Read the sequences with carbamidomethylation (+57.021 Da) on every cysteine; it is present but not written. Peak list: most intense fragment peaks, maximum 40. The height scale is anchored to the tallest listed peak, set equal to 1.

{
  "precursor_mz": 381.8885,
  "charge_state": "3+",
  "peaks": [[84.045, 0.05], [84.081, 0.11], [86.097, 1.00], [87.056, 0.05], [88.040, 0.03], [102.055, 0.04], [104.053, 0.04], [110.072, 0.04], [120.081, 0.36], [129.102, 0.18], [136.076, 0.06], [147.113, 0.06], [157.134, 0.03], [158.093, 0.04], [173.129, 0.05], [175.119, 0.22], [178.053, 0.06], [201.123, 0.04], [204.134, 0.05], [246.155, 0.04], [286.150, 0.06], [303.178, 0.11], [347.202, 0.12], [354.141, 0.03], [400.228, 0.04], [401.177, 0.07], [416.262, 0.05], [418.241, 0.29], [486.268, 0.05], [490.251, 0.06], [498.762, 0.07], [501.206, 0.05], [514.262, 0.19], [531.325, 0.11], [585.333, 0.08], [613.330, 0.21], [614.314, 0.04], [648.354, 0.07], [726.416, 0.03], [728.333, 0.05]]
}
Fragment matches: imm. L/I (86.097), y4 (418.241), y1 (175.119), b5 (613.330), b4 (514.262), y3 (347.202), y5 (531.325), a5 (585.333), b3 (401.177), RE internal (286.150), imm. E-H2O (84.045), a4 (486.268), y4-H2O (400.228), y1-NH3 (158.093), imm. E (102.055), y2 (246.155), a1 (88.040), b6 (726.416)
Sequence: DRELVIATAR (99%)
PTMs: none
Molecular formula: C48H86N16O16
Precursor mass error: +2.5 ppm
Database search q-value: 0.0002
Protein match: Zinc finger CCCH domain-containing protein 33 (ZFN1, Q8GXX7)

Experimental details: organism=Arabidopsis thaliana. Digestion: trypsin.